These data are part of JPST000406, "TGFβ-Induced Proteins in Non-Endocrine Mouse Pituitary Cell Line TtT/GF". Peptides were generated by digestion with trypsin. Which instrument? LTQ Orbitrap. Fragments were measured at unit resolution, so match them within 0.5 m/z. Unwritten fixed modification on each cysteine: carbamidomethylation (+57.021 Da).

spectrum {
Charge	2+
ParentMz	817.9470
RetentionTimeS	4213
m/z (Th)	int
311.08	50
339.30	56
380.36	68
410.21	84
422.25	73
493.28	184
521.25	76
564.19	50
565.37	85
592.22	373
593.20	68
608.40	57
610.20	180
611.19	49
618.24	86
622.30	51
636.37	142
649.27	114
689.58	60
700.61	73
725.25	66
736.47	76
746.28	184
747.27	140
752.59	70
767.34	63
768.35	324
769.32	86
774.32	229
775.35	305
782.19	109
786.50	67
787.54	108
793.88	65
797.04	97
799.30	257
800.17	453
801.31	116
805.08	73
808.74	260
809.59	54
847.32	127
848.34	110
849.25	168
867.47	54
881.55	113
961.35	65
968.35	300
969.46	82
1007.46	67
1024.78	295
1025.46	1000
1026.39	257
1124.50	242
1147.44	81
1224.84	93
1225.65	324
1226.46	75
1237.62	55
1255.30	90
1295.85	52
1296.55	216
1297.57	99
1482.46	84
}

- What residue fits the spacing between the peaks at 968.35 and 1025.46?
  Spacing 57.11 -> glycine (G), residue mass 57.02.

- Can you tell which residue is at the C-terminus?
  It is lysine (K).

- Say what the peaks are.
  * 380.36 = y3+ +NLK[Label:13C(6)]
* 493.28 = y4+ +L
* 608.40 = y5+ +D
* 768.35 = y6+ +C
* 881.55 = y7+ +I
* 968.35 = y8+ +S
* 1025.46 = y9+ +G
* 1225.65 = y11+ +TV
* 1296.55 = y12+ +A
* 339.30 = b4+
* 410.21 = b5+ +A
* 610.20 = b7+ +TV
* 867.47 = b10+ +GSI
* 1482.46 = b15+
* 1007.46 = y9-H2O+
* 592.22 = b7-H2O+
* 649.27 = b8-H2O+
* 736.47 = b9-H2O+
* 1237.62 = b13-H2O+
* 311.08 = a4+
* 1124.50 = y10+ or b12-H2O+
* 808.74 = p-H2O++
* 593.20 = b7-H2O+ isotope
* 611.19 = b7+ isotope
* 769.32 = y6+ isotope
* 969.46 = y8+ isotope
* 1026.39 = y9+ isotope
* 1226.46 = y11+ isotope
* 1297.57 = y12+ isotope

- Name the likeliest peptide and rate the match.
  APAVATVGSICDLNLK[Label:13C(6)] (secure)